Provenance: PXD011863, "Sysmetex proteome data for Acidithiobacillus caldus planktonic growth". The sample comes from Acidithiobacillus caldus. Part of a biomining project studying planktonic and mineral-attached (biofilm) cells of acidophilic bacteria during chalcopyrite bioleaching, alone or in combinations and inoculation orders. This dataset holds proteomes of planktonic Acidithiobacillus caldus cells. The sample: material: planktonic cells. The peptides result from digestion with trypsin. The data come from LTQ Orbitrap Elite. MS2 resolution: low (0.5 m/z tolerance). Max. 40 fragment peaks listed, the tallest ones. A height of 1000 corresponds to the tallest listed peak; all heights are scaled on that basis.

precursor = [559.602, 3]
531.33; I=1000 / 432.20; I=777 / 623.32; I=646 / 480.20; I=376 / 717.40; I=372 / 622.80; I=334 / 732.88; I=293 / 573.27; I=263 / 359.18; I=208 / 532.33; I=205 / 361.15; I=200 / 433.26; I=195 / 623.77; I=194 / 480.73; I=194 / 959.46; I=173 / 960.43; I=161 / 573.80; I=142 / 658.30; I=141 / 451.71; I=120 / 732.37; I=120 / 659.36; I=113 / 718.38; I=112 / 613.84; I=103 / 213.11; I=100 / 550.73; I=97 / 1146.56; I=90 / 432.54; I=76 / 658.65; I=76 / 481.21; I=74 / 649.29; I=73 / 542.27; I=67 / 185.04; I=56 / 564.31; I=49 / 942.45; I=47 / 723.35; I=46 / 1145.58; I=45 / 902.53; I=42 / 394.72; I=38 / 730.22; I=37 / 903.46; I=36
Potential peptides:
- IVSDGN[+0.9840]GMNAWVAWR [tentative, 40%]
Fragment annotation:
y2: 361.15
y3: 432.20
y4: 531.33
y5: 717.40
y5(2+): 359.18
y6(2+): 394.72
y7: 902.53
y7(2+): 451.71
y13(2+): 732.88
b2: 213.11
b10(2+): 480.73
b11: 1146.56
b11(2+): 573.80
b12(2+): 623.32
b13(2+): 658.65
b10-H2O: 942.45
a2: 185.04
y4+i: 532.33
y5+i: 718.38